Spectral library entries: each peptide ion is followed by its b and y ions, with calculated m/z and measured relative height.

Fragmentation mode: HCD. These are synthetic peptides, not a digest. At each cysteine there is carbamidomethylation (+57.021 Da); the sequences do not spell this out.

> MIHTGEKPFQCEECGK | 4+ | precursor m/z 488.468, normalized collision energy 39
147.1128	999	y1
204.1343	598	y2
245.1318	308	b2
364.1649	863	y3
382.1907	306	b3
399.2024	79	b7++
493.2075	512	y4
540.2599	67	b5
577.7339	59	y9++
585.2922	181	b10++
622.2501	272	y5
641.7814	77	y10++
669.3025	196	b6
782.2808	369	y6
785.3372	151	y13++
910.3394	73	y7
1154.4604	191	y9

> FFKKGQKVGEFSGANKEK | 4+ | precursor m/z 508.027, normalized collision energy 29
147.1128	301	y1
202.6288	15	y3++
259.6503	66	y4++
276.1554	74	y2
295.1441	142	b2
295.1689	105	y5++
323.6796	360	y6++
367.1956	428	y7++
383.8853	21	b10+++
389.1998	12	y11+++
404.2504	117	y3
423.2391	24	b3
431.8981	42	y12+++
432.7581	342	b7++
432.9082	189	b11+++
440.7298	271	y8++
461.9188	222	b12+++
480.9260	159	b13+++
482.2924	246	b8++
493.5914	69	y14+++
504.6050	52	b14+++
505.2511	35	y9++
510.8031	55	b9++
518.2933	378	y4
533.7618	422	y10++
536.2898	234	y15+++
542.6193	12	b15+++
551.3340	31	b4
575.3244	270	b10++
578.9881	999	y16+++
583.2960	275	y11++
585.3176	25	b16+++
589.3304	214	y5
628.0109	528	y17+++
646.3519	658	y6
647.3435	271	y12++
648.8586	263	b11++
692.3746	103	b12++
720.8853	162	b13++
733.3839	349	y7
736.4141	29	b6
739.8835	94	y14++
756.4039	66	b14++
803.9310	115	y15++
813.4254	40	b15++
864.5090	17	b7
877.4728	20	b16++
880.4523	60	y8
1066.5164	29	y10
1165.5848	11	y11

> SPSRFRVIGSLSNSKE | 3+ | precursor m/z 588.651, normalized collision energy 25
148.0604	264	y1
185.0921	20	b2
276.1554	123	y2
363.1874	36	y3
366.2010	22	b6++
544.3040	54	b10++
600.8460	88	b11++
644.3621	124	b12++
701.3835	529	b13++
731.3947	122	b6
744.8995	999	b14++
808.9470	195	b15++

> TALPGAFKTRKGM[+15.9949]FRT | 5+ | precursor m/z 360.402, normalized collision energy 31
120.0655	97	y1
173.0921	619	b2
276.1666	136	y2
286.1761	261	b3
380.8817	79	y9+++
423.2350	117	y3
429.9045	394	y10+++
453.5836	173	y11+++
456.2476	151	y7++
472.5907	760	y12+++
504.9417	999	y13+++
506.7715	470	y8++
511.2875	54	b6
570.8190	554	y9++
644.3531	401	y10++
658.3559	89	b7
679.8717	204	y11++
708.3824	754	y12++

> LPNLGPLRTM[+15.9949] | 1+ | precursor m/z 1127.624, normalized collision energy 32
166.0532	160	y1
211.1441	175	b2
325.1870	456	b3
438.2711	185	b4
495.2926	463	b5
690.3604	301	y6
705.4294	292	b7
861.5305	999	b8
962.5782	720	b9

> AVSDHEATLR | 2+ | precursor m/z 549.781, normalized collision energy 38
171.1128	511	b2
175.1190	560	y1
258.1448	47	b3
288.2030	92	y2
320.1403	30	b6++
363.6983	999	y6++
373.1718	14	b4
389.2507	156	y3
421.2118	200	y7++
460.2878	725	y4
464.7278	560	y8++
510.2307	64	b5
514.2620	146	y9++
589.3304	704	y5
639.2733	44	b6
710.3104	19	b7
726.3893	503	y6
811.3581	11	b8
841.4163	125	y7
928.4483	545	y8
1027.5167	17	y9

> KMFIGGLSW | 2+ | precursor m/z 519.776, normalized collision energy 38
205.0972	999	y1
260.1427	51	b2
289.1620	15	b5++
292.1292	790	y2
405.2133	15	y3
407.2112	117	b3
462.2347	20	y4
520.2952	119	b4
577.3167	40	b5
634.3381	262	b6
747.4222	161	b7
834.4542	86	b8

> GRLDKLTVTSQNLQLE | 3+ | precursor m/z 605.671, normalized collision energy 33
148.0604	832	y1
214.1299	37	b2
261.1445	998	y2
327.2139	14	b3
342.2136	20	b6++
389.2031	56	y3
392.7374	33	b7++
442.2408	124	b4
492.7955	87	b9++
536.3115	98	b10++
570.3358	74	b5
600.3408	324	b11++
657.3622	999	b12++
683.4199	77	b6
687.3854	14	y12++
713.9042	323	b13++
744.3887	17	y6
777.9335	231	b14++
784.4676	58	b7
834.4756	19	b15++
883.5359	88	b8
984.5837	39	b9
1071.6157	20	b10
1199.6743	22	b11
1313.7172	23	b12
1426.8013	15	b13

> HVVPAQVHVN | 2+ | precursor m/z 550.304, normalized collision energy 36
133.0608	45	y1
232.1292	48	y2
237.1346	999	b2
252.6501	12	b5++
316.6794	39	b6++
336.2030	402	b3
369.1881	401	y3
382.7061	26	y7++
434.7430	152	b8++
468.2565	86	y4
484.2773	17	b9++
504.2929	63	b5
596.3151	45	y5
632.3515	639	b6
667.3522	32	y6
731.4199	549	b7
764.4050	308	y7
863.4734	210	y8
868.4788	18	b8
962.5418	30	y9

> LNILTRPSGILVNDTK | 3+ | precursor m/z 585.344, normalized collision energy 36
147.1128	281	y1
228.1343	999	b2
248.1605	734	y2
341.2183	115	b3
363.1874	131	y3
477.2303	311	y4
576.2988	222	y5
600.3408	29	y11++
650.8646	399	y12++
689.3828	183	y6
707.4066	585	y13++
763.9487	378	y14++
820.9702	194	y15++
946.5204	15	y9
952.5574	129	b9
1043.5731	161	y10
1065.6415	74	b10
1178.7256	19	b11

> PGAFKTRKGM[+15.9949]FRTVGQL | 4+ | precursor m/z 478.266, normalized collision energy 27
132.1019	290	y1
155.0815	38	b2
226.1186	37	b3
260.1605	8	y2
373.1870	13	b4
465.2556	30	b12+++
498.9381	53	b13+++
531.9609	191	b14+++
550.9681	509	b15+++
562.3154	19	y14+++
593.6543	999	b16+++
602.3297	16	b6
605.0016	28	y16+++
697.3797	12	b12++
825.9485	22	b15++

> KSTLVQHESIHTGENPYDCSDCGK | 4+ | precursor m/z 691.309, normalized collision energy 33
147.1128	71	y1
204.1343	53	y2
364.1649	201	y3
397.7296	58	b7++
454.5772	42	b12+++
479.1919	50	y4
516.5986	103	b14+++
551.2025	326	y9++
554.6129	428	b15+++
566.2239	172	y5
586.9638	112	b16+++
630.8384	128	b11++
657.3930	56	b6
681.3622	103	b12++
709.8730	77	b13++
726.2545	284	y6
774.3943	126	b14++
831.4157	999	b15++
841.2815	825	y7
879.9421	56	b16++
1004.3448	200	y8
1101.3976	217	y9